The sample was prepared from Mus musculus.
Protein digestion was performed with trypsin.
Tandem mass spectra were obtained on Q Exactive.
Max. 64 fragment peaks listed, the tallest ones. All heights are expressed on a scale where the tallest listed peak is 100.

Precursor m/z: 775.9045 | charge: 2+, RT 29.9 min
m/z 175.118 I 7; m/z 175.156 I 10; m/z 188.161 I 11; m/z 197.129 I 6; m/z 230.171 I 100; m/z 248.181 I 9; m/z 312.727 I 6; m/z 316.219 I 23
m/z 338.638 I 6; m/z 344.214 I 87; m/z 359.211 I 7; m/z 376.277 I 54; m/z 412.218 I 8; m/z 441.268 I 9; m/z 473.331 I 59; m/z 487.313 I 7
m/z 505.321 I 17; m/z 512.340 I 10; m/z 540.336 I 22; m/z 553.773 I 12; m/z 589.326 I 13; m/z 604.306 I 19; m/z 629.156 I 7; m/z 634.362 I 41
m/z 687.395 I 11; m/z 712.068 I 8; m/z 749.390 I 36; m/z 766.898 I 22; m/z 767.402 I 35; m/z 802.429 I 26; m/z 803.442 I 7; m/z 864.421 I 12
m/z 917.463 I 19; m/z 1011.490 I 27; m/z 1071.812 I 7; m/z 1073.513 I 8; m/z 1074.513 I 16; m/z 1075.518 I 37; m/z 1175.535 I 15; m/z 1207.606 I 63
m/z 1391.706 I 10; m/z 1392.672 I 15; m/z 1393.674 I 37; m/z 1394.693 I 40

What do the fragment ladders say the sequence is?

The precursor at m/z 775.9045 with charge 2+ has a neutral mass of 1549.794 Da.

y series (read from the C-terminus; start 19.018, water plus a proton):
y1 376.277: +357.259 = K(+229.16)
y2 505.321: +129.044 = E
y3 634.362: +129.041 = E
y4 749.390: +115.028 = D
y5 864.421: +115.031 = D
y6 1011.490: +147.069 = F
y8 1207.606: +196.116 = a gap, perhaps P + V
From the last y ion to the intact peptide (MH+): 343.20 = N with the terminal +229.16

b ladder, starting at 1.007 for a proton, read from the N-terminus:
b1 344.214: +343.207 = N with the terminal +229.16
b2 441.268: +97.054 = P
b3 540.336: +99.068 = V
b4 687.395: +147.059 = F
b5 802.429: +115.034 = D
b6 917.463: +115.034 = D
b8 1175.535: +258.072 = perhaps E + E
MH+ less water exceeds the last b ion by 357.26, corresponding to K(+229.16)

The peptide (+229.16)-NPVFDDEEK(+229.16) is the match, with a theoretical mass of 1549.803 Da.

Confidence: 0.99
Explained peaks:
376.277	y1
505.321	y2
634.362	y3
749.390	y4
864.421	y5
1011.490	y6
1207.606	y8
604.306	y8^2+
344.214	b1
441.268	b2
540.336	b3
687.395	b4
802.429	b5
917.463	b6
1175.535	b8
487.313	y2-H2O
316.219	a1
512.340	a3
766.898	p-H2O^2+
767.402	p-NH3^2+
197.129	PV internal
230.171	cleaved tag